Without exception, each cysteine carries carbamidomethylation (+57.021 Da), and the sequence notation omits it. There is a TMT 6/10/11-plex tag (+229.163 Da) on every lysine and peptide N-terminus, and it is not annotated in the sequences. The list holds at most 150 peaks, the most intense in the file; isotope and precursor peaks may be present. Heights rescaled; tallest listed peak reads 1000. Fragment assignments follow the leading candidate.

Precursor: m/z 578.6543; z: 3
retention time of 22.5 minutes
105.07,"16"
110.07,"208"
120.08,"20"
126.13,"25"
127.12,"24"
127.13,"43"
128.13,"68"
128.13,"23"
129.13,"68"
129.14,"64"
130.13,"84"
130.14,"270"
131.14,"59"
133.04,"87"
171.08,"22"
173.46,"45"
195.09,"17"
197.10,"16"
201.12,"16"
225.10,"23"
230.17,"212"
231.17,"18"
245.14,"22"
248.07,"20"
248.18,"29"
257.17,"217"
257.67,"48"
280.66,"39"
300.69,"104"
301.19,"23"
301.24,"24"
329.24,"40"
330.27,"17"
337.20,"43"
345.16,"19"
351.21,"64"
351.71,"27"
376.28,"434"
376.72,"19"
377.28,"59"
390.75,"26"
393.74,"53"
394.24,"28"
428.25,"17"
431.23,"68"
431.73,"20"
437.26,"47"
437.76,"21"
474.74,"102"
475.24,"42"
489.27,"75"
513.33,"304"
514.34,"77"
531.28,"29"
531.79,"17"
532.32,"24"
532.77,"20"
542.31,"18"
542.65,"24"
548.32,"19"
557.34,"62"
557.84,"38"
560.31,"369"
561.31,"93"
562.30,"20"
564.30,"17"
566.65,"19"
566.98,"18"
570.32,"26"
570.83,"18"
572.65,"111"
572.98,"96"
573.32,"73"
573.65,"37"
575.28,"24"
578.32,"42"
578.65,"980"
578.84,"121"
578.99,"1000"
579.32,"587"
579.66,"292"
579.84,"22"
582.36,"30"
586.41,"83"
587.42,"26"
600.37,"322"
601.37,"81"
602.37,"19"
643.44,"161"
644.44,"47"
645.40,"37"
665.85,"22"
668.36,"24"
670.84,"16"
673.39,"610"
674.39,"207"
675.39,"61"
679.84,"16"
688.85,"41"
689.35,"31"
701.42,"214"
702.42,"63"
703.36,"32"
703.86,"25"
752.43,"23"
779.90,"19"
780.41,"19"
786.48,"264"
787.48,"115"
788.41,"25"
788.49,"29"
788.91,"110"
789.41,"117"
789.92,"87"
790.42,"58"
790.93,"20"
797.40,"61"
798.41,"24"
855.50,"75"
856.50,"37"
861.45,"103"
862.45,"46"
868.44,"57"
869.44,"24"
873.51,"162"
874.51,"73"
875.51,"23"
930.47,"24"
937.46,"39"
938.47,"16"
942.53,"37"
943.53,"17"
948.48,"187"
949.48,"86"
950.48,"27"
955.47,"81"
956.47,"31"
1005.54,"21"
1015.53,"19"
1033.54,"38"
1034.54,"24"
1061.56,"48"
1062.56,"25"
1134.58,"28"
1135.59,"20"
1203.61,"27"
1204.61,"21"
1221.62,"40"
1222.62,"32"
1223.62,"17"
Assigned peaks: 376.28 (y1), 513.33 (y2), 257.17 (y2(2+)), 600.37 (y3), 300.69 (y3(2+)), 701.42 (y4), 351.21 (y4(2+)), 861.45 (y5), 431.23 (y5(2+)), 948.48 (y6), 474.74 (y6(2+)), 1061.56 (y7), 531.28 (y7(2+)), 703.36 (y10(2+)), 329.24 (b1), 489.27 (b2), 560.31 (b3), 673.39 (b4), 786.48 (b5), 873.51 (b6), 1033.54 (b7), 1134.58 (b8), 1221.62 (b9), 679.84 (b10(2+)), 582.36 (y3-H2O), 930.47 (y6-H2O), 855.50 (b6-H2O), 1015.53 (b7-H2O), 1203.61 (b9-H2O), 670.84 (b10-H2O(2+)), 301.24 (a1), 532.32 (a3), 645.40 (a4), 1005.54 (a7), 572.65 (parent-H2O(3+)), 578.65 (parent(3+)), 197.10 (internal SH-CO), 201.12 (internal LS), 225.10 (internal SH), 248.07 (internal SC), 345.16 (internal CAL), 110.07 (H immonium), 133.04 (C(cam) immonium), 230.17 (cleaved tag), 126.13 (tag reporter), 127.12 (tag reporter), 127.13 (tag reporter), 128.13 (tag reporter), 128.13 (tag reporter), 129.13 (tag reporter), 129.14 (tag reporter), 130.13 (tag reporter), 130.14 (tag reporter), 131.14 (tag reporter), 231.17 (cleaved tag isotope), 257.67 (y2(2+) isotope), 301.19 (y3(2+) isotope), 351.71 (y4(2+) isotope), 377.28 (y1 isotope), 431.73 (y5(2+) isotope), 475.24 (y6(2+) isotope), 514.34 (y2 isotope), 531.79 (y7(2+) isotope), 561.31 (b3 isotope), 572.98 (parent-H2O(3+) isotope), 573.32 (parent-H2O(3+) 2nd isotope), 573.65 (parent-H2O(3+) 3rd isotope), 578.99 (parent(3+) isotope), 579.32 (parent(3+) 2nd isotope), 579.66 (parent(3+) 3rd isotope), 601.37 (y3 isotope), 602.37 (y3 2nd isotope), 674.39 (b4 isotope), 675.39 (b4 2nd isotope), 702.42 (y4 isotope), 703.86 (y10(2+) isotope), 787.48 (b5 isotope), 788.49 (b5 2nd isotope), 856.50 (b6-H2O isotope), 862.45 (y5 isotope), 874.51 (b6 isotope), 875.51 (b6 2nd isotope), 949.48 (y6 isotope), 950.48 (y6 2nd isotope), 1034.54 (b7 isotope), 1062.56 (y7 isotope), 1135.59 (b8 isotope), 1204.61 (b9-H2O isotope), 1222.62 (b9 isotope), 1223.62 (b9 2nd isotope)
Candidate: VCALLSCTSHK
Certainty: very high
Other candidates: none found
Mods: only the fixed ones; Calculated mass: 1732.9370 Da; Organism: Homo sapiens; Residues whose order the peaks leave open: none

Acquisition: The sample was obtained from Homo sapiens. Sample details: material: sperm from semen; clinical group: normal. Digestion enzyme: trypsin. The spectra come from Orbitrap Fusion, and fragmentation was by HCD.